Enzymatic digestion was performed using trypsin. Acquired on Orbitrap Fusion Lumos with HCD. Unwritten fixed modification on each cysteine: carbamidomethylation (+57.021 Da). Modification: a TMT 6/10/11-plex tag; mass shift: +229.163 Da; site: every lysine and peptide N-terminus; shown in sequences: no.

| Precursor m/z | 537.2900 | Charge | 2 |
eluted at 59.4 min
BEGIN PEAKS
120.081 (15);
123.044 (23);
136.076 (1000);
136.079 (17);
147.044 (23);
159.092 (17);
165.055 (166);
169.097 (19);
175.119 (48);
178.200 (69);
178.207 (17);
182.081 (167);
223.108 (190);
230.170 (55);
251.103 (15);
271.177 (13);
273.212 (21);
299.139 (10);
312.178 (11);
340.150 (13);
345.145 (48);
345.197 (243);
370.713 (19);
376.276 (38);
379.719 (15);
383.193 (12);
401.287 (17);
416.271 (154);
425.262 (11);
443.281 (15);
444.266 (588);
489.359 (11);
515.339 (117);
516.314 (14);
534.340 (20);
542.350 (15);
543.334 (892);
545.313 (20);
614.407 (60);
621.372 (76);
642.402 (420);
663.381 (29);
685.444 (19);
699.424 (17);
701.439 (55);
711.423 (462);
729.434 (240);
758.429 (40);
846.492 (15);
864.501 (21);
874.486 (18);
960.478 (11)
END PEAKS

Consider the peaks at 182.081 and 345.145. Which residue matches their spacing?
Between the peaks lies a gap of 163.064, matching tyrosine (Y), for which the residue mass is 163.063.

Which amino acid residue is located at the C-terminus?
Tyrosine, i.e. Y.

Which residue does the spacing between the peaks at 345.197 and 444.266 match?
The spacing of 99.069 matches valine (V), whose residue mass is 99.068.

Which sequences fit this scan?
DVVVSYY
Match confidence: 99%

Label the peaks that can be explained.
136.076 imm. Y, 182.081 y1, 223.108 internal SY-CO, 230.170 whole tag, 251.103 internal SY, 345.145 y2, 345.197 b1, 416.271 a2, 444.266 b2, 515.339 a3, 543.334 b3, 614.407 a4, 642.402 b4, 701.439 a5, 711.423 b5-H2O, 729.434 b5, 874.486 b6-H2O

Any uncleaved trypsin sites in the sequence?
It has none.

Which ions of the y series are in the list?
y1 and y2.